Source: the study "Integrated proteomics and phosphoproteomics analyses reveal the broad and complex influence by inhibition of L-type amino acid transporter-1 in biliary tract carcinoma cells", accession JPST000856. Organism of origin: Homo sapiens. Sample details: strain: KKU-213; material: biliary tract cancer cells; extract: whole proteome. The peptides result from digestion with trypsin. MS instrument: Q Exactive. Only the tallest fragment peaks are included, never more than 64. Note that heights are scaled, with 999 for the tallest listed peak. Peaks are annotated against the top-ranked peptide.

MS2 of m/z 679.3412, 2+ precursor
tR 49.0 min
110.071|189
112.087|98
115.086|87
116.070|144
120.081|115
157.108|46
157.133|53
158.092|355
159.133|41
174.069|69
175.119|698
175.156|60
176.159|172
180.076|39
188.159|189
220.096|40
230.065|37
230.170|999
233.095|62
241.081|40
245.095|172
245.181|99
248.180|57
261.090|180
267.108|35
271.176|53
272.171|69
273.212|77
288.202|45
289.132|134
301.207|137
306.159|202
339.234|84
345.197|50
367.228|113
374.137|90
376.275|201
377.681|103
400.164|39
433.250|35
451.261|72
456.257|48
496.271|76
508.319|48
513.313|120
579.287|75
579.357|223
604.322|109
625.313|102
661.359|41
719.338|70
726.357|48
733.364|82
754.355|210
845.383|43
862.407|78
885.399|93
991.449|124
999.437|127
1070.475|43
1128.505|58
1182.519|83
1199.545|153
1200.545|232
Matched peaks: y(1) +R 175.12 | y(2) +L 288.20 | y(5) +MNA 604.32 | y(6) +E 733.36 | y(7) +E 862.41 | y(8) +E 991.45 | b(1) +[+229.1629]-H 367.23 | b(2) +E 496.27 | b(3) +E 625.31 | b(4) +E 754.36 | b(4)^2+ 377.68 | b(5) +M 885.40 | b(6) +N 999.44 | b(7) +A 1070.48 | y(1)-18 157.11 | y(1)-17 158.09 | y(2)-17 271.18 | y(4)-17 456.26 | y(7)-17 845.38 | a(1) 339.23 | a(4) 726.36 | Imm-H 110.07 | Imm-R-17 112.09 | cleaved tag 230.17
Proposed peptides:
1. [+229.1629]-HEEEMNALR 99%
PTMs: a TMT 6/10/11-plex tag on the N-terminus | Calculated monoisotopic mass: 1356.6659 Da | Bonds covered: 8 of 8 | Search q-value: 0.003 | Neutral mass: 1356.668 Da | Peptide ends: one end was not made by the enzyme